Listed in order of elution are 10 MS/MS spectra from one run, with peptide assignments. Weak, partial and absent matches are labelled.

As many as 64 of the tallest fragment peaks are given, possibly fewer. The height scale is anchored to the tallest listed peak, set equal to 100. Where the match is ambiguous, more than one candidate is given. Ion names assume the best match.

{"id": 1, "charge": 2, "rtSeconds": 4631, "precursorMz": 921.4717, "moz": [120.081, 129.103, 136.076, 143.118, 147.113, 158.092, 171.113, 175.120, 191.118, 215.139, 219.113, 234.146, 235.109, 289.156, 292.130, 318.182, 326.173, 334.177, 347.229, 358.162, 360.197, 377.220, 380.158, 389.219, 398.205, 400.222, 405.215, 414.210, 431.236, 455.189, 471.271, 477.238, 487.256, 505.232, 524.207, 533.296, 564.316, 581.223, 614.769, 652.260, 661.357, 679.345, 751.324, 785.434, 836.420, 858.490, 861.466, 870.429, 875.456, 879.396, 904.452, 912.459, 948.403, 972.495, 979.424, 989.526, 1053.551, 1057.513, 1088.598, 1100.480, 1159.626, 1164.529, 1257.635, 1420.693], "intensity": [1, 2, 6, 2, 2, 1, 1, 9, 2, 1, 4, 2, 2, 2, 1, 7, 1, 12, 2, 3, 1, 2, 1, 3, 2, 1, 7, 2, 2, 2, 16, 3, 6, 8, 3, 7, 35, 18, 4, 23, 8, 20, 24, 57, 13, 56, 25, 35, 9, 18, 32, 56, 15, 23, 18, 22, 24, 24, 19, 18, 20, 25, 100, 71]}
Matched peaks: imm(F) = 120.081 | imm(Y) = 136.076 | a2 = 143.118 | y1-NH3 = 158.092 | b2 = 171.113 | y1 = 175.120 | internal-YA = 235.109 | internal-AYG = 292.130 | b3 = 334.177 | a4 = 377.220 | b4 = 405.215 | y3-NH3 = 414.210 | y3 = 431.236 | y8²⁺ = 471.271 | y7 = 785.434 | y14²⁺ = 836.420 | precursor-H2O²⁺ = 912.459 | y9-NH3 = 1053.551 | b9 = 1057.513 | y11-NH3 = 1257.635 | y12-NH3 = 1420.693
Proposed peptide: GIYAYGFERPSAVQQR
ID confidence: very likely, 85%
Cleavages seen: 7 of 15; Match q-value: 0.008; Protein: RNA helicase (BN1205_077710, B9PLI2); Neutral mass: 1840.929 Da

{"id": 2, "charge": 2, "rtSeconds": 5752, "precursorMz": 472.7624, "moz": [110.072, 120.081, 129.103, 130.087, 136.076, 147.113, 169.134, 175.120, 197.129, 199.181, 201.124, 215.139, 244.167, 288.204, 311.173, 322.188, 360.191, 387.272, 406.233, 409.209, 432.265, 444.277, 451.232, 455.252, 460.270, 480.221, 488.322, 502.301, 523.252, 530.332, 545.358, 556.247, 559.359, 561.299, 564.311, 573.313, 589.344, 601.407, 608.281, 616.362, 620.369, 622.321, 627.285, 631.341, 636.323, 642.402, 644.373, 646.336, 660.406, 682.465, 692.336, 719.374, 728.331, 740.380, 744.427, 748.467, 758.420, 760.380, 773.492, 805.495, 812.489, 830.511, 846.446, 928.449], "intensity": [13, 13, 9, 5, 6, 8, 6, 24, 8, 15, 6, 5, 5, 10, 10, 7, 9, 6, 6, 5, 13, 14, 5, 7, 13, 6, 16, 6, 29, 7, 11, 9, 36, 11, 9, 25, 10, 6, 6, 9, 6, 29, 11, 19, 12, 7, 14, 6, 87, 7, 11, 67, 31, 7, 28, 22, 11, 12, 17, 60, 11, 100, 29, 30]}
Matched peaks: -
Proposed peptide: not identified
Neutral mass: 943.510 Da

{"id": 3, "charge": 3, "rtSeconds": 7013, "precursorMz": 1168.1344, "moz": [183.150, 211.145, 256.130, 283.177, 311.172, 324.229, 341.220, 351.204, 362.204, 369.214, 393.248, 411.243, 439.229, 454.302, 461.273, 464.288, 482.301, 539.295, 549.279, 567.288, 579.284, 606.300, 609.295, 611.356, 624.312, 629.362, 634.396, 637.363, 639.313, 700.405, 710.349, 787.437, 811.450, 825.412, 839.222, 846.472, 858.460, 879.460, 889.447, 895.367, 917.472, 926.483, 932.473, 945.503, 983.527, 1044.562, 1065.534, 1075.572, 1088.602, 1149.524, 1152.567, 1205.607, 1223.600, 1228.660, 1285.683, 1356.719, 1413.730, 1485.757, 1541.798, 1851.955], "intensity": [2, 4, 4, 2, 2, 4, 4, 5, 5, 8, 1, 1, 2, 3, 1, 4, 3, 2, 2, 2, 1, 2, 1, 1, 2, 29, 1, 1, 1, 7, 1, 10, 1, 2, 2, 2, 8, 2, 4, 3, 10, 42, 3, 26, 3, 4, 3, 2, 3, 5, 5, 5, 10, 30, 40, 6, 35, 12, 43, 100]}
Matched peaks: -
Proposed peptide: unidentified
Neutral mass: 3501.381 Da

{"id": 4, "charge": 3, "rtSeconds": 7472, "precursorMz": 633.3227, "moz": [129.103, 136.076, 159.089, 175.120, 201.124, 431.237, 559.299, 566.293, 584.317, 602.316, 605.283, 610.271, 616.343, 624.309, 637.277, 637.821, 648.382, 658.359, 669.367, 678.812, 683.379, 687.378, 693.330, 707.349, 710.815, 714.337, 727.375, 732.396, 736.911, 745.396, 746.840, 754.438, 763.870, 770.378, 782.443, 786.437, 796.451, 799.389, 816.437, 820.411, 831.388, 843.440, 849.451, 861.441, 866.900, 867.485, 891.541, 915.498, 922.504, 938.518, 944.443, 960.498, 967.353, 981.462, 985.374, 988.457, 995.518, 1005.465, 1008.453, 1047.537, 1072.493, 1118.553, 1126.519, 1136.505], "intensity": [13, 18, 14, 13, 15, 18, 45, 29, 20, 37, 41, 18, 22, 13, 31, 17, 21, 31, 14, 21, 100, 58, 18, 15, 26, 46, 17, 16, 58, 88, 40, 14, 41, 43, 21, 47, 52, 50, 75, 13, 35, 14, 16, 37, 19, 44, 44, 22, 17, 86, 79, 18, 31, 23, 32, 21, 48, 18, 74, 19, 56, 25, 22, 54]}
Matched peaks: -
Proposed peptide: unassigned
Neutral mass: 1896.946 Da

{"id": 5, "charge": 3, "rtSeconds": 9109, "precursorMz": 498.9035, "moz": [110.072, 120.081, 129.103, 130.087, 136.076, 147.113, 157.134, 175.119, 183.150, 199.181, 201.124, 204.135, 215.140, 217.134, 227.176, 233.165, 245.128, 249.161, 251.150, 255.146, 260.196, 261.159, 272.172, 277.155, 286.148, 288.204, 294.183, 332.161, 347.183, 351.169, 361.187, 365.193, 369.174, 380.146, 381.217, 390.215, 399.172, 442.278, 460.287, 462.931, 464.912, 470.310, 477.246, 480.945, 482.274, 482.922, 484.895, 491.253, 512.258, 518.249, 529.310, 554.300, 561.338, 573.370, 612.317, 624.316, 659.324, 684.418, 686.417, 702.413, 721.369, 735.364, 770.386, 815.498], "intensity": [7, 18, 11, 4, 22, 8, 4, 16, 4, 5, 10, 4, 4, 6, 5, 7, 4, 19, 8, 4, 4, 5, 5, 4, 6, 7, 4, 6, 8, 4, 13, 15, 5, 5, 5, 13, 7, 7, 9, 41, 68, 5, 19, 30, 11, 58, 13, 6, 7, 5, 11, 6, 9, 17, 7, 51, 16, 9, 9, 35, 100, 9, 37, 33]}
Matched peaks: imm(H) = 110.072 | imm(F) = 120.081 | y1-H2O = 129.103 | y1-NH3 = 130.087 | y1 = 147.113 | b2 = 251.150 | y2-NH3 = 277.155 | y2 = 294.183 | b3-H2O = 347.183 | b3 = 365.193 | y3 = 381.217 | y4 = 512.258 | y5 = 659.324
Proposed peptide: HLNPDC(+57.02)VFMSFK
ID confidence: very likely, 90%
Cleavages seen: 7 of 11; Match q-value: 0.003; Protein: DNA /pantothenate metabolism flavoprotein (BN1205_010000, B9QI49); Neutral mass: 1493.689 Da
Likely co-fragmented peptide: YLPFSWGK, 2+, precursor 499.26. Ions: y2 = 204.135 | y3 = 390.215 | y4 = 477.246 | y5 = 624.316 | y6 = 721.369

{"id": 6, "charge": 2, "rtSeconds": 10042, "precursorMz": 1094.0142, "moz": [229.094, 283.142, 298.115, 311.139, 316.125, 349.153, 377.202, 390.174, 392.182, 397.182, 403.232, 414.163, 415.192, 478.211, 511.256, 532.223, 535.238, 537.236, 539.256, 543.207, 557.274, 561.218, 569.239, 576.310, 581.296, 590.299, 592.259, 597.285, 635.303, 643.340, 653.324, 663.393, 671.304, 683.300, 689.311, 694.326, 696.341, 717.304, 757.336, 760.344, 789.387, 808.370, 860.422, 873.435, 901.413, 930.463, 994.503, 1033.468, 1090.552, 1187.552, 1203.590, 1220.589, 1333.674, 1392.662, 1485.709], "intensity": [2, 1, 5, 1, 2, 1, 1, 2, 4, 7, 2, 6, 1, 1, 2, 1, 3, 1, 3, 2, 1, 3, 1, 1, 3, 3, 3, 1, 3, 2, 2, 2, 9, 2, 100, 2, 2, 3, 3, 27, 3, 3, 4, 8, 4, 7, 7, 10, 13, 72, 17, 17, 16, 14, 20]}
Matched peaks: internal-YGQ = 349.153 | b3 = 392.182 | a4 = 511.256 | y11-NH3²⁺ = 537.236 | b4 = 539.256 | y6 = 576.310 | y10 = 930.463 | y12 = 1187.552 | y15 = 1485.709
Proposed peptide: DLYFYGQLPC(+57.02)AGPESVGTGR
ID confidence: likely, 75%
Neutral mass: 2186.014 Da
Likely co-fragmented peptide: NNSVLAALEDQC(+57.02)LAPGGSDEK, 2+, precursor 1094.52. Ions: b2 = 229.094 | b3 = 316.125 | b4 = 415.192 | y5 = 535.238 | y6 = 592.259 | y7 = 689.311 | y8 = 760.344 | y9 = 873.435 | y10 = 1033.468

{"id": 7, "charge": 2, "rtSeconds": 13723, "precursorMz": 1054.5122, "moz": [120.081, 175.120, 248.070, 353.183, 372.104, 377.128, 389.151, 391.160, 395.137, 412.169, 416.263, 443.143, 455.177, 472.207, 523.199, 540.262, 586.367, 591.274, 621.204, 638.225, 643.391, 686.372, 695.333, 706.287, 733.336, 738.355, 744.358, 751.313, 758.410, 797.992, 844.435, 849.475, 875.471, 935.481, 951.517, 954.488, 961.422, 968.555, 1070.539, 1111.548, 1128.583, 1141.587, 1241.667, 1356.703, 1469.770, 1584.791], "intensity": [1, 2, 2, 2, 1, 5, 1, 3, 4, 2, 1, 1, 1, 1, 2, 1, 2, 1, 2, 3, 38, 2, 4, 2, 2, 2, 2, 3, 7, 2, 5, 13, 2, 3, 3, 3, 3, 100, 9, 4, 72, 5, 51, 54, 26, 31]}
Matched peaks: -
Proposed peptide: no confident match
Neutral mass: 2107.010 Da
Seems to contain ions of: C(+57.02)SFQDLDLC(+57.02)PLDGGIQLR, 2+, precursor 1054.00. Ions: y1 = 175.120 | b2 = 248.070 | b3 = 395.137 | y3 = 416.263 | b4 = 523.199 | y5 = 586.367 | b5 = 638.225 | y6 = 643.391 | b6 = 751.313 | y7 = 758.410 | y9 = 968.555 | y10 = 1128.583 | y11 = 1241.667 | y13 = 1469.770

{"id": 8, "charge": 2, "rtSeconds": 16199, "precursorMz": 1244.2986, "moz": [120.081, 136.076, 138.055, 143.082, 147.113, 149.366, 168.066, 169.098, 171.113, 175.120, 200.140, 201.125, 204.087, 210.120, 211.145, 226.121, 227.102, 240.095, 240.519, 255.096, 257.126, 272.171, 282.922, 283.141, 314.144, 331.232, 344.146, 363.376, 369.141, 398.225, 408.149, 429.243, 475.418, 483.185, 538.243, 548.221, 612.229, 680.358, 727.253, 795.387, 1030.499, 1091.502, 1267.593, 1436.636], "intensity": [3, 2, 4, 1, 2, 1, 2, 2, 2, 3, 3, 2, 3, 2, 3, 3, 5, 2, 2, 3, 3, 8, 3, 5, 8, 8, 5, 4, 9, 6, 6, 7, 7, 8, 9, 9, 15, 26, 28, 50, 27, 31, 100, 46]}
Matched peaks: -
Proposed peptide: unassigned
Neutral mass: 2486.583 Da

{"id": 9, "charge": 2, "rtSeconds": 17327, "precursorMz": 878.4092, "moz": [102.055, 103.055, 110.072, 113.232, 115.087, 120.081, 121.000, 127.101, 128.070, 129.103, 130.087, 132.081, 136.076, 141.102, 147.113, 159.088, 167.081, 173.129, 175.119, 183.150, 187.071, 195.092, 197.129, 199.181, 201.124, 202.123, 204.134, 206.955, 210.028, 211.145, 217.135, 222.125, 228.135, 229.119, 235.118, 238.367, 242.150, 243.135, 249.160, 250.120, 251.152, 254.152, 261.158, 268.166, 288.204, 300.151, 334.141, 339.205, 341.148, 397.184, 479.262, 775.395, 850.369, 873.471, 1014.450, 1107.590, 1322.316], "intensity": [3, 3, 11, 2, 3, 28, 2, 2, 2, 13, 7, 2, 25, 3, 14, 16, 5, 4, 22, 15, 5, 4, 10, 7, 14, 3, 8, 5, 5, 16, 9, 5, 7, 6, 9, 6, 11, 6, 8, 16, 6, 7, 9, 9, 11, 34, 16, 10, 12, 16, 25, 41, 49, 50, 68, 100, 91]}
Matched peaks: -
Proposed peptide: not identified
Neutral mass: 1754.804 Da

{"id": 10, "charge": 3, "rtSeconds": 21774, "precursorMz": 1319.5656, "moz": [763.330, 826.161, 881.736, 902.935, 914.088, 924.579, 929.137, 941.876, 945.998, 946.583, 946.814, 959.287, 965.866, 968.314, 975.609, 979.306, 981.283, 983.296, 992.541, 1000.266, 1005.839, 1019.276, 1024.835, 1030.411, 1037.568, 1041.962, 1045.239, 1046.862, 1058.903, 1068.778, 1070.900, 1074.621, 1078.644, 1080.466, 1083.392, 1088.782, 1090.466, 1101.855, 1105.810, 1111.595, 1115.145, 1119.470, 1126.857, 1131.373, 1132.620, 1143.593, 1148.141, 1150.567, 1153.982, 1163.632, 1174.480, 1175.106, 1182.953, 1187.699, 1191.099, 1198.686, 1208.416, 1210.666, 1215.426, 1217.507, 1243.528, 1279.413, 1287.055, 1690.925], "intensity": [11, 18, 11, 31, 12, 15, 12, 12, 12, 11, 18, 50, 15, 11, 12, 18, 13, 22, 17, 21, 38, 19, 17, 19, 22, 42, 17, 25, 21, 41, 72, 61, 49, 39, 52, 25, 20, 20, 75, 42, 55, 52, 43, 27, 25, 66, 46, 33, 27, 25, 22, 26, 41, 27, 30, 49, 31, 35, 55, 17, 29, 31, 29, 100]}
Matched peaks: -
Proposed peptide: no reliable match
Neutral mass: 3955.675 Da

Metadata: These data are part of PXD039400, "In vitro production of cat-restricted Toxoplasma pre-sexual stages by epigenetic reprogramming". The study's record names Homo sapiens and Toxoplasma gondii RH. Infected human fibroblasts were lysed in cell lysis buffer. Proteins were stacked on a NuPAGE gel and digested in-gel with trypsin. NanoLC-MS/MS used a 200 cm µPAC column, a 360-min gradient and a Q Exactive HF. Recorded for this sample: strain: RH AP2XII-1 mAID / AP2XI-2 mAID; material: infected human foreskin fibroblast cells; genotype: AP2XII-1 and AP2XI-2 conditional double knockdown (auxin-inducible degron); treatment: indole-3-acetic acid (AP2 depletion); time: 48 h; medium: DMEM with 10% fetal bovine serum. Digestion enzyme: trypsin. Mass spectrometer: Q Exactive HF.